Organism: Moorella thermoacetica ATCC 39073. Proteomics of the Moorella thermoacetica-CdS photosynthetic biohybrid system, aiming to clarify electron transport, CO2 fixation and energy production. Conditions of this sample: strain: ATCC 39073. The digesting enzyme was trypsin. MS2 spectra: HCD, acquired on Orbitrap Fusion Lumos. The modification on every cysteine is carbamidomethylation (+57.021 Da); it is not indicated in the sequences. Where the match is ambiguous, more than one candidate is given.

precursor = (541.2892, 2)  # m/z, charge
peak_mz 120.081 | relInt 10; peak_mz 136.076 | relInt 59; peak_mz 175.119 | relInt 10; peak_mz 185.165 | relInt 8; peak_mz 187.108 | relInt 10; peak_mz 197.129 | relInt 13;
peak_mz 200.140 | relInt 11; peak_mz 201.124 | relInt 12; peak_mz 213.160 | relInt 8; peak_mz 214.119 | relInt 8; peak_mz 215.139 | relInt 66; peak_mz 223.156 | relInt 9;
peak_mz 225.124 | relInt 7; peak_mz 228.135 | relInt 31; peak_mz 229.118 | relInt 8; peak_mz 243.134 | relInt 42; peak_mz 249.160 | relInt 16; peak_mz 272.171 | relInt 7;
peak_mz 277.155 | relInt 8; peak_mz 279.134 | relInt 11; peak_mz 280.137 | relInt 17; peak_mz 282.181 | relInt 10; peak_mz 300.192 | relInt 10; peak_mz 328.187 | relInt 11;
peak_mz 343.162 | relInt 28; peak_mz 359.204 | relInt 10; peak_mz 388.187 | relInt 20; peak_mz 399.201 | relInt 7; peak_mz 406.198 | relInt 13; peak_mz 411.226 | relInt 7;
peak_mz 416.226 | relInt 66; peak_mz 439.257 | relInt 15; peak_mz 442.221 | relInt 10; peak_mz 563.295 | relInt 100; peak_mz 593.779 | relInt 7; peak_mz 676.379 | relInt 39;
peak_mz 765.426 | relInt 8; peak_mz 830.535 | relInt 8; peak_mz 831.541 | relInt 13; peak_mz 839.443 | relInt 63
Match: EIYLFGPSR
Assignment confidence: very high, 99%
Mods: none
Order taken from the database: E1-I2, P7-S8
What each peak is: imm. F 120.081, imm. Y 136.076, y(1) 175.119, a(2) 215.139, b(2)-H2O 225.124, b(2) 243.134, internal IY-CO 249.160, internal IY 277.155, y(3) 359.204, b(3)-H2O 388.187, y(4)-NH3 399.201, b(3) 406.198, y(4) 416.226, y(5) 563.295, y(6) 676.379, y(7) 839.443